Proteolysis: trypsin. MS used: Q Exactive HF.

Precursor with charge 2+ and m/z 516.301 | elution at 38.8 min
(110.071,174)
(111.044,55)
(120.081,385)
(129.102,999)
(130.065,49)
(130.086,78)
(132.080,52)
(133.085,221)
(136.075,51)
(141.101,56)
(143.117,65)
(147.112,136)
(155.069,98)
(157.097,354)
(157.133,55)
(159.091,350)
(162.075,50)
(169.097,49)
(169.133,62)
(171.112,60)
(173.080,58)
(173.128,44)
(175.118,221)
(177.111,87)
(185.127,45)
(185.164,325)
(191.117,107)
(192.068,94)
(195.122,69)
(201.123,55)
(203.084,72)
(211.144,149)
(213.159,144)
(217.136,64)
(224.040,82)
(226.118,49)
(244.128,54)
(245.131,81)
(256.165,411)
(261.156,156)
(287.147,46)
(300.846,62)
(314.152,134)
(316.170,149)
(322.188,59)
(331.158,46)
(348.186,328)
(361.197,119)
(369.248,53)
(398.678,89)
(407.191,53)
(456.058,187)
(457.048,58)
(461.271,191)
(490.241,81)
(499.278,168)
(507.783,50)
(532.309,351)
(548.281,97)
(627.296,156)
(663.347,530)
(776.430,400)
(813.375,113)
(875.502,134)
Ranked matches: {"GVVLMALSNK": "99%"}
Chemical formula: C45H82N12O13S | Theoretical neutral mass: 1030.5845 Da | Share of listed intensity explained: 56% | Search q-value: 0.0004 | Measured neutral mass: 1030.587 Da
Peak identities:
y1 +K	147.112
y2 +N	261.156
y3 +S	348.186
y4 +L	461.271
y5 +A	532.309
y6 +M	663.347
y7 +L	776.430
y8 +V	875.502
b2 +GV	157.097
b3 +V	256.165
b4 +L	369.248
y1-NH3	130.086
y2-NH3	244.128
y3-NH3	331.158
a2	129.102
parent-NH3²⁺	507.783
int(AL-CO)	157.133
int(LS-CO)	173.128
int(AL)	185.127
int(VL-CO)	185.164
int(LS)	201.123
int(MA)	203.084
int(VL)	213.159
int(LM-CO)	217.136
int(LM)	245.131
int(LMA)	316.170